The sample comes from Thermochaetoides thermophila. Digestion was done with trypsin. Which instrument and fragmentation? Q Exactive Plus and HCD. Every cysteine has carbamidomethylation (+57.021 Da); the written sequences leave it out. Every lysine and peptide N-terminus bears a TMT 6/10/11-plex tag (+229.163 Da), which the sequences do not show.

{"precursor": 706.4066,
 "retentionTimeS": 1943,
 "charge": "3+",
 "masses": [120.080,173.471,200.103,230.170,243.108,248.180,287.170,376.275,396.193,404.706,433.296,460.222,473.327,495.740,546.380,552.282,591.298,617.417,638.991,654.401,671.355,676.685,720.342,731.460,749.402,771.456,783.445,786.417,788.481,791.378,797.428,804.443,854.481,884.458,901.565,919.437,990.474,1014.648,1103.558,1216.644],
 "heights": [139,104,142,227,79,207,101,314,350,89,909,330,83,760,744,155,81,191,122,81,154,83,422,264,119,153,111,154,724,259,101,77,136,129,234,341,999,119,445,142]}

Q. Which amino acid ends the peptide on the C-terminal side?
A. The residue is lysine (K).

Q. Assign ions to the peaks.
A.
- 200.10: int(AQ)
- 230.17: tag ion
- 243.11: int(GNA)
- 376.28: y1+
- 433.30: y2+
- 546.38: y3+
- 591.30: b3+
- 617.42: y4+
- 720.34: b4+
- 731.46: y5+
- 771.46: y6-NH3+
- 788.48: y6+
- 791.38: b5+
- 901.57: y7+
- 919.44: b6+
- 990.47: b7+
- 1014.65: y8+
- 1103.56: b8+
- 1216.64: b9+

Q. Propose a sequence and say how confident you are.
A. TEMEAQAILLGNAIGK - 0.99

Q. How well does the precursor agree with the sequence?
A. The calculated m/z is 706.4062, so the error is +0.6 ppm.

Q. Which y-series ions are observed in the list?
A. y1, y2, y3, y4, y5, y6, y7 and y8.